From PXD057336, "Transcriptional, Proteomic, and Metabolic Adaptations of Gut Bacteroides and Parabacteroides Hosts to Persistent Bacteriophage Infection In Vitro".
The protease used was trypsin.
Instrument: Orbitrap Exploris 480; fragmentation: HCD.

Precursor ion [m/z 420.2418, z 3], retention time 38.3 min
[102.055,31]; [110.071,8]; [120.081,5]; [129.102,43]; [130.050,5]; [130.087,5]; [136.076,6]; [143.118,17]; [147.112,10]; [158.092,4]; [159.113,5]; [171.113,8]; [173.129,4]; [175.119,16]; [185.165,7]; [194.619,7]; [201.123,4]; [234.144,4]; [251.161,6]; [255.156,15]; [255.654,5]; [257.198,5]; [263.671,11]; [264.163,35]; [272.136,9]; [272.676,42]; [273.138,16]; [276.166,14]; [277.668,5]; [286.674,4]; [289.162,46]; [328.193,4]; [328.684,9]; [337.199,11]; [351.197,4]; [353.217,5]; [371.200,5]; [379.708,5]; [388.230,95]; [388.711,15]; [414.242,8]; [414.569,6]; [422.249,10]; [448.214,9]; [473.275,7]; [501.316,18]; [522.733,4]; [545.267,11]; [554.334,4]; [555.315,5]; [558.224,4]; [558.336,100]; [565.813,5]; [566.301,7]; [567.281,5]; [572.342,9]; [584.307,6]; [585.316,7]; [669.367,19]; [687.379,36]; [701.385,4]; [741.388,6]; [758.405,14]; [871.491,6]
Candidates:
#1 KKESVEGLVNR (99%)
Mods: none
Formula: C53H95N17O18
Calculated monoisotopic mass: 1257.7041 Da
Matched intensity: 64%
Bonds covered: 9 of 10
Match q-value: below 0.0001
Residues whose order the peaks leave open: E3-S4
Fragment ions:
[102.055,31] immonium E; [110.071,8] none; [120.081,5] none; [129.102,43] b2++; [130.050,5] none; [130.087,5] none; [136.076,6] none; [143.118,17] int GL-CO; [147.112,10] none; [158.092,4] y1-NH3; [159.113,5] none; [171.113,8] int GL; [173.129,4] none; [175.119,16] y1; [185.165,7] none; [194.619,7] y3++; [201.123,4] none; [234.144,4] none; [251.161,6] y4++; [255.156,15] none; [255.654,5] none; [257.198,5] b2; [263.671,11] none; [264.163,35] none; [272.136,9] y2-NH3; [272.676,42] none; [273.138,16] none; [276.166,14] none; [277.668,5] b5-H2O++; [286.674,4] b5++; [289.162,46] y2; [328.193,4] none; [328.684,9] none; [337.199,11] none; [351.197,4] b6++; [353.217,5] none; [371.200,5] y3-NH3; [379.708,5] b7++; [388.230,95] y3; [388.711,15] none; [414.242,8] prec-H2O+++; [414.569,6] prec-NH3+++; [422.249,10] none; [448.214,9] none; [473.275,7] b4; [501.316,18] y4; [522.733,4] none; [545.267,11] none; [554.334,4] b5-H2O; [555.315,5] b5-NH3; [558.224,4] none; [558.336,100] y5; [565.813,5] y10++; [566.301,7] none; [567.281,5] none; [572.342,9] b5; [584.307,6] none; [585.316,7] none; [669.367,19] y6-H2O; [687.379,36] y6; [701.385,4] b6; [741.388,6] none; [758.405,14] b7; [871.491,6] b8